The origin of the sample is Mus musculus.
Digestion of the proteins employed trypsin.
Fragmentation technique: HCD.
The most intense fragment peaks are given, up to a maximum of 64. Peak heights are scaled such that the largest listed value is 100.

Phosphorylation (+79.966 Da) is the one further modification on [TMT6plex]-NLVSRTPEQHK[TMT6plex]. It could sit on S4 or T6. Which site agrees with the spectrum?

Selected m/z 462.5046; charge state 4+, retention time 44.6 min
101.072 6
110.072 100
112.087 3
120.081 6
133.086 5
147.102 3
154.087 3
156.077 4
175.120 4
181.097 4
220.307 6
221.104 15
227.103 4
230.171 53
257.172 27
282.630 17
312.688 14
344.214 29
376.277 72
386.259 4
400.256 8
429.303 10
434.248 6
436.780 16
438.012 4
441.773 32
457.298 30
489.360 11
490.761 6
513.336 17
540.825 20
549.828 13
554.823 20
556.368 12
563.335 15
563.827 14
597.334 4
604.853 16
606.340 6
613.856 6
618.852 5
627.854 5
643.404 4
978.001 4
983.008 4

T6 fits b5++ at 400.256 and b4 at 643.404; the alternative, S4, fails to. The peptide is [TMT6plex]-NLVSRT[Phospho]PEQHK[TMT6plex], with the modification on T6.

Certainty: very strong, 98%
Peak assignments:
imm. Q 101.072
imm. H 110.072
imm. R-NH3 112.087
int. PE 227.103
intact tag 230.171
y2++ 257.172
y3-NH3++ 312.688
b1 344.214
y1 376.277
b5++ 400.256
a2 429.303
y5++ 434.248
p-H3PO4++++ 438.012
b6-H3PO4++ 441.773
b2 457.298
b6++ 490.761
y2 513.336
b8-H3PO4++ 554.823
b3 556.368
y8-H3PO4++ 597.334
b9-H3PO4++ 618.852
b4 643.404